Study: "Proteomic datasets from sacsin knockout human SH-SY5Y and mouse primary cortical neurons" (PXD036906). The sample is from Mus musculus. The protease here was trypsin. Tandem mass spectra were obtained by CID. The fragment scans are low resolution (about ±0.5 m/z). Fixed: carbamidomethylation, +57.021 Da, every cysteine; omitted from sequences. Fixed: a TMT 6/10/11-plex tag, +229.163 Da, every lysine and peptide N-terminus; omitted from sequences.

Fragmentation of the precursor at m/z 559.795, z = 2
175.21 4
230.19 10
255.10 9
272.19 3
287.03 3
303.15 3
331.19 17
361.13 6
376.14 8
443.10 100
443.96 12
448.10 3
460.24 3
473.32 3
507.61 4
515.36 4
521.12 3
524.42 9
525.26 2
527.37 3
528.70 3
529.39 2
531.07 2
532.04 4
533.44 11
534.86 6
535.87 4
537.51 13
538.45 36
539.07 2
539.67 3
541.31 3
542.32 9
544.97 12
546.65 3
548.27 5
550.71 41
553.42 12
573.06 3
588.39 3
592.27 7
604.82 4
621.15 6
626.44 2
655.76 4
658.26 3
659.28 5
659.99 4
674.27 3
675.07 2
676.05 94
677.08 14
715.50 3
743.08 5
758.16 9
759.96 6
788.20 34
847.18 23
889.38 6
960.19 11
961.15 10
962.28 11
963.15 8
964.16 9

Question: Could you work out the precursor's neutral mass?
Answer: 1117.575 Da; that is (m/z − 1.00728) times 2.

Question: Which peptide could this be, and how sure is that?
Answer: MSLDGNPR (very likely)

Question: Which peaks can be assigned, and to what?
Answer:
443.10 y4
676.05 b4
550.71 precursor-H2O^2+
847.18 b6
677.08 b4 M+1
443.96 y4 M+1
255.10 y2-NH3
758.16 y7
361.13 b1
658.26 b4-H2O
448.10 b2

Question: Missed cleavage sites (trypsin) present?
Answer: None.

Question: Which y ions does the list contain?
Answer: y4 and y7.

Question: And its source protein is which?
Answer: SPATS2-like protein (Spats2l, Q91WJ7), residues 158 to 165.

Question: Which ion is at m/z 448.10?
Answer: m/z 448.10 is identified as b2, representing the first 2 residues (MS), charge 1+.